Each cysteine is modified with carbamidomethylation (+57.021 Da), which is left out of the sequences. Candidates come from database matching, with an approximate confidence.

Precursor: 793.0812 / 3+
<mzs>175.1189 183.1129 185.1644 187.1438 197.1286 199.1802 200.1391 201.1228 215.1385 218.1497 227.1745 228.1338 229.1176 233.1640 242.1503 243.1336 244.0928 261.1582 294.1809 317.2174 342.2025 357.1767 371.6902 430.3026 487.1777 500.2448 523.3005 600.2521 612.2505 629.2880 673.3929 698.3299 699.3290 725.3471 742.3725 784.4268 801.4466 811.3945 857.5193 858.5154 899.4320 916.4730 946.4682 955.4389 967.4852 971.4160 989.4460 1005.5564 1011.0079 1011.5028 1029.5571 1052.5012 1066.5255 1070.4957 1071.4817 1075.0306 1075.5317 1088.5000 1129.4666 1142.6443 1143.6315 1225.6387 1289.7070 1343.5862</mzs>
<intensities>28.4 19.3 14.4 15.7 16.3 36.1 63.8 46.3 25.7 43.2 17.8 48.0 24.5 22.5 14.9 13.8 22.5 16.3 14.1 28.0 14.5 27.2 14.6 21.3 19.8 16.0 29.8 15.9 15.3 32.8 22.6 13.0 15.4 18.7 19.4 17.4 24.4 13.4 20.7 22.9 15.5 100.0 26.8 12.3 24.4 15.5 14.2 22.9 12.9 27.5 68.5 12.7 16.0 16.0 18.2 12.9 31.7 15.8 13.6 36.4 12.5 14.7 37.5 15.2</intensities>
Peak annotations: 218.1497 is y2 | 317.2174 is y3 | 430.3026 is y4 | 673.3929 is y6 | 801.4466 is y7 | 916.4730 is y8 | 1029.5571 is y9 | 1142.6443 is y10 | 1289.7070 is y11 | 228.1338 is b2 | 500.2448 is b5 | 629.2880 is b6 | 742.3725 is b7 | 1088.5000 is b10 | 201.1228 is y2-NH3 | 784.4268 is y7-NH3 | 725.3471 is b7-NH3 | 971.4160 is b9-H2O | 1070.4957 is b10-H2O | 1071.4817 is b10-NH3 | 200.1391 is a2 | 199.1802 is int. LL-CO | 215.1385 is int. EI-CO | 227.1745 is int. LL | 229.1176 is int. LD | 233.1640 is int. FL-CO | 243.1336 is int. EI | 244.0928 is int. DQ | 261.1582 is int. FL | 342.2025 is int. LLD | 357.1767 is int. LDQ | 487.1777 is int. DQNE
ID: NLSNAEICSVFLLDQNELVAK
Match probability: 90%
Precursor neutral mass: 2376.222 Da; Stretches of unproven order: N1-L2, S3-A5, C8-V10, N16-E17, A20-K21

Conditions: Material from Mus musculus was analysed. Sample conditions: genotype: wild type. Proteolytic enzyme: trypsin. Instrument: Q Exactive Plus; fragmentation: HCD.